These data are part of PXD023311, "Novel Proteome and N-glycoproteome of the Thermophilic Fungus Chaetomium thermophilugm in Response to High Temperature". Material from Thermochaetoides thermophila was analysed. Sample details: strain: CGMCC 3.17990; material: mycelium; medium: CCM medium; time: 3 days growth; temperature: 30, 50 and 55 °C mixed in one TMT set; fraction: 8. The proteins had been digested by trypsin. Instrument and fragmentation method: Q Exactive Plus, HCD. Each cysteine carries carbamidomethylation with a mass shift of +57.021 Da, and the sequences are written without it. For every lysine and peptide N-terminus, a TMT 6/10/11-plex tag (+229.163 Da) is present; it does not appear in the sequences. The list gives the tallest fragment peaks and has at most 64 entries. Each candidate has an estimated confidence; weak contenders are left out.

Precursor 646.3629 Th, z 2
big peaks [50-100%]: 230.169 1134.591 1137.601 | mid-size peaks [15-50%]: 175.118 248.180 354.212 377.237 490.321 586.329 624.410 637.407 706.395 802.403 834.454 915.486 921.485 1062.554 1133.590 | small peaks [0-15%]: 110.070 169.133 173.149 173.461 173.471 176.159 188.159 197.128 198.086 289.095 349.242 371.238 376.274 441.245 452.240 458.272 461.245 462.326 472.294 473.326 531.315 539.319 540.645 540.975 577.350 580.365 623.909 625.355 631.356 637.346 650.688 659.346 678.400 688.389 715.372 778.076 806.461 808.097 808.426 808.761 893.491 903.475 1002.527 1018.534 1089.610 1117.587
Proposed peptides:
* FISEQSPVR, probability 0.99
Precursor error: -1.7 ppm | Cleavages seen: 8 of 8 | Source protein: COP9 signalosome complex subunit 4 (CTHT_0003680, G0RZP3) | Protein positions: 92-100 | Organism: Chaetomium thermophilum | Neutral mass: 1290.711 Da | Order taken from the database: none
Peak labels:
internal-PV-28 169.133
y1 175.118
internal-PV 197.128
cleaved tag 230.169
a1 349.242
y3-17 354.212
y3 371.238
b1 377.237
y4-17 441.245
y4 458.272
a2 462.326
b2 490.321
b3 577.350
y5 586.329
a4 678.400
b4-18 688.389
b4 706.395
y6 715.372
y7 802.403
a5 806.461
b5 834.454
a6 893.491
b6-18 903.475
y8 915.486
b6 921.485
b7 1018.534